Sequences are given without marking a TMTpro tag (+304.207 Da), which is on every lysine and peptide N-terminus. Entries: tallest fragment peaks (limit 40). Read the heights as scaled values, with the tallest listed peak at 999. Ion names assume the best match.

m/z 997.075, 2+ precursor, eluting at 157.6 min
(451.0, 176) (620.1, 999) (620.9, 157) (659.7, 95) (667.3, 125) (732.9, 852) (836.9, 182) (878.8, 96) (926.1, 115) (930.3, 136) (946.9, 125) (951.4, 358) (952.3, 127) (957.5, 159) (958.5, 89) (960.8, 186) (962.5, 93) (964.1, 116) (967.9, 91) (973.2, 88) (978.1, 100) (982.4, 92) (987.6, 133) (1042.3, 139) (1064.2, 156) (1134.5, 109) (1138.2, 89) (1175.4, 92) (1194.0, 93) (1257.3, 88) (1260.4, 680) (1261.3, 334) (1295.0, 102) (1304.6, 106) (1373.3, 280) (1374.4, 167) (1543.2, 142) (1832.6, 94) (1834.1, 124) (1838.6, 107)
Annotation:
| m/z | ion |
|---|---|
| 451.0 | y1 |
| 667.3 | y3 |
| 951.4 | y6 |
| 1260.4 | y9 |
| 620.1 | b3 |
| 1042.3 | b7 |
| 987.6 | precursor-H2O++ |
| 952.3 | y6 M+1 |
| 1261.3 | y9 M+1 |
Match: EADIPVINGLTDK 98%
Formula: C76[13C]14H151N17[15N]4O28; Calculated mass: 1992.1389 Da; Share of listed intensity explained: 40%; Order not fixed by the main ion series: E1-D3, P5-I7, N8-L10, T11-D12

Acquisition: The sample derives from Bacillus phage SPO1. Experimental condition: material: phage-infected cell lysate; extract: soluble protein after heat treatment (PISA); multiplexed conditions: buffer control, 3′3′-cGAMP 200 µM, 3′3′-cGG 200 µM; heat gradient 48–58 °C. Digest: trypsin. Measured on Orbitrap Eclipse (CID). The fragment scans are low resolution (about ±0.5 m/z).